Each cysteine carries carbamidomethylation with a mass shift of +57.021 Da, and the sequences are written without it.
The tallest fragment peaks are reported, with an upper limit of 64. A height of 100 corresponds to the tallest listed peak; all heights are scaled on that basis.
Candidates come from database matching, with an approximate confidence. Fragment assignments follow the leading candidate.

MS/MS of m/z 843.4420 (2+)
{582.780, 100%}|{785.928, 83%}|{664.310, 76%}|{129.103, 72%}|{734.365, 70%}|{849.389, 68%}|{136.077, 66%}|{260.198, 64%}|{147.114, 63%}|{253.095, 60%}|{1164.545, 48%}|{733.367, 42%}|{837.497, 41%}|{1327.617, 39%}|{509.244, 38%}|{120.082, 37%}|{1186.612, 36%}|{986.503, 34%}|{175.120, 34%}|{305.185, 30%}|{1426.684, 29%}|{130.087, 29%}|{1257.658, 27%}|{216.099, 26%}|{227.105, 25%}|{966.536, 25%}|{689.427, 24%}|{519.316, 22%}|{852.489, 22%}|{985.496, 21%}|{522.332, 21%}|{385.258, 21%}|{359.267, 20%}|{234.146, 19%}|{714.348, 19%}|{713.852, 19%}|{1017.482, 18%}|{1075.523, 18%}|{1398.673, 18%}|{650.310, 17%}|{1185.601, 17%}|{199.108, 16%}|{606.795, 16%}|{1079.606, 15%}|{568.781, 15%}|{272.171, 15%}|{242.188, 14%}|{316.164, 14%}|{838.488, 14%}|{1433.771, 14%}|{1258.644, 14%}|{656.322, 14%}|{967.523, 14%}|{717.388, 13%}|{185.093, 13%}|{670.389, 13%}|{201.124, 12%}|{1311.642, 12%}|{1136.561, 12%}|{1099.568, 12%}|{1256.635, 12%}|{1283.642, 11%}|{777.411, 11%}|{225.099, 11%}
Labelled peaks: 147.114 [y1 +K]; 260.198 [y2 +L]; 359.267 [y3 +V]; 522.332 [y4 +Y]; 837.497 [y7 +PAF]; 785.928 [y13(2+)]; 253.095 [b2 +DH]; 734.365 [b6]; 849.389 [b7 +D]; 1017.482 [b9 +PA]; 509.244 [b9(2+)]; 1164.545 [b10 +F]; 582.780 [b10(2+)]; 1327.617 [b11 +Y]; 664.310 [b11(2+)]; 1426.684 [b12 +V]; 713.852 [b12(2+)]; 129.103 [y1-H2O]; 130.087 [y1-NH3]; 242.188 [y2-H2O]; 777.411 [y13-NH3(2+)]; 225.099 [a2]; 1136.561 [a10]; 120.082 [imm(F)]; 136.077 [imm(Y)]; 714.348 [b12(2+) isotope]
Best candidate: DHPLRDDPAFYVLK, high
Mods: none
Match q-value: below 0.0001

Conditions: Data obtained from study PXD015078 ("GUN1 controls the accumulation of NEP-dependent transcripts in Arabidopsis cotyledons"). Origin (species): Arabidopsis thaliana. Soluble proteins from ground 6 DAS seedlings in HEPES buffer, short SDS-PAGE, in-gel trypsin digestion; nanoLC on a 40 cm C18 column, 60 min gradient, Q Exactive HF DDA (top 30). Conditions of this sample: strain: Col-0; genotype: wild type; material: seedlings (cotyledons); treatment: lincomycin; time: 6 days after sowing; extract: soluble protein fraction. Proteins were cut into peptides with trypsin.